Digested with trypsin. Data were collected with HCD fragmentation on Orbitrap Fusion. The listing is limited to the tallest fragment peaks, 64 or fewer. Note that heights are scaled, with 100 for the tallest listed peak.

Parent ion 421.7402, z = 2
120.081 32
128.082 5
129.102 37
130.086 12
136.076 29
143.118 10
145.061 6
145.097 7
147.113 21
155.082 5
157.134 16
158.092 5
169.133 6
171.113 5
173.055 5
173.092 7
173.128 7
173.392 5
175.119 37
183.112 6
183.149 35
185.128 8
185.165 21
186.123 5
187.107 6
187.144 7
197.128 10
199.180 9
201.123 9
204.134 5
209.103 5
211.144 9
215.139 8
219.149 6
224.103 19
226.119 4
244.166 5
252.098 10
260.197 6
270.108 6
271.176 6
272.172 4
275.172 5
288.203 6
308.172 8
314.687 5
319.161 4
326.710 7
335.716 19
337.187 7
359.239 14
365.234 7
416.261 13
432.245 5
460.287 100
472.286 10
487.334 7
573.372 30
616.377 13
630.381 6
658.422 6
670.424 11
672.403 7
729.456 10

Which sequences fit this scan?
DGPITALR (secure)

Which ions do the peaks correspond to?
460.29 -> y4, 175.12 -> y1, 573.37 -> y5, 335.72 -> y6^2, 359.24 -> y3, 670.42 -> y6, 252.10 -> b3-18, 326.71 -> y6-18^2, 271.18 -> y2-17, 270.11 -> b3, 145.06 -> a2, 288.20 -> y2, 158.09 -> y1-17, 173.06 -> b2

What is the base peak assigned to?
m/z 460.287 is assigned as y4, that is, the last 4 residues (TALR), charge 1+.

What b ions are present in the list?
b2 and b3.